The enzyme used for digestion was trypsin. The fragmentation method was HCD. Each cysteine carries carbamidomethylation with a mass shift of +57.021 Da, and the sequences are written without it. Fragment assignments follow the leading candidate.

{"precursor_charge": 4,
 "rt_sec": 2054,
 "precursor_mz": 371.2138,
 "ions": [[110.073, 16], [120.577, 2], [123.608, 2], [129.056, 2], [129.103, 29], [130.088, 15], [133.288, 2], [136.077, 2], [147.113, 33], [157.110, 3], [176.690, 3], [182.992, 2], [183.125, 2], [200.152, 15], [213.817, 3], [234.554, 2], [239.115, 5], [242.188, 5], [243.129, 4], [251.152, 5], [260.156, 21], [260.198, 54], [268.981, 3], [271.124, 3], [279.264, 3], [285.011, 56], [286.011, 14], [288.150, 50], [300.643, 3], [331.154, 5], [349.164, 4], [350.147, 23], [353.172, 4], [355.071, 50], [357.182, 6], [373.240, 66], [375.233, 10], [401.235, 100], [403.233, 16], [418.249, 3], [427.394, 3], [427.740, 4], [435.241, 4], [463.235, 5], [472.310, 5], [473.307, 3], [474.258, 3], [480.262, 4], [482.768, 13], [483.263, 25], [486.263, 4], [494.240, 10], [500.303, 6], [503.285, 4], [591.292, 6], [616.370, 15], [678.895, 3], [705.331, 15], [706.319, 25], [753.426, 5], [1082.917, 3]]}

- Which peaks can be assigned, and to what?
  147.113 -> y1, 260.198 -> y2, 503.285 -> y4, 616.370 -> y5, 753.426 -> y6, 427.740 -> y7^2, 288.150 -> b2, 401.235 -> b3, 500.303 -> b4, 129.103 -> y1-H2O, 130.088 -> y1-NH3, 242.188 -> y2-H2O, 486.263 -> y4-NH3, 482.768 -> y8-H2O^2, 483.263 -> y8-NH3^2, 271.124 -> b2-NH3, 260.156 -> a2, 373.240 -> a3, 472.310 -> a4, 239.115 -> internal-TH, 251.152 -> internal-HL, 480.262 -> internal-QTHL, 494.240 -> internal-HLQD, 110.073 -> immonium H

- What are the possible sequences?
  RMLVQTHLQDLK
Confidence: high, 99%

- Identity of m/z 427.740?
  m/z 427.740 = y7^2; the last 7 residues (THLQDLK), charge 2+.

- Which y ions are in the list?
  y1, y2, y4, y5, y6 and y7.

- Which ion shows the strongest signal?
  It is b3 at m/z 401.235: the first 3 residues (RML), charge 1+.

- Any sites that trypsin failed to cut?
  1: after R1.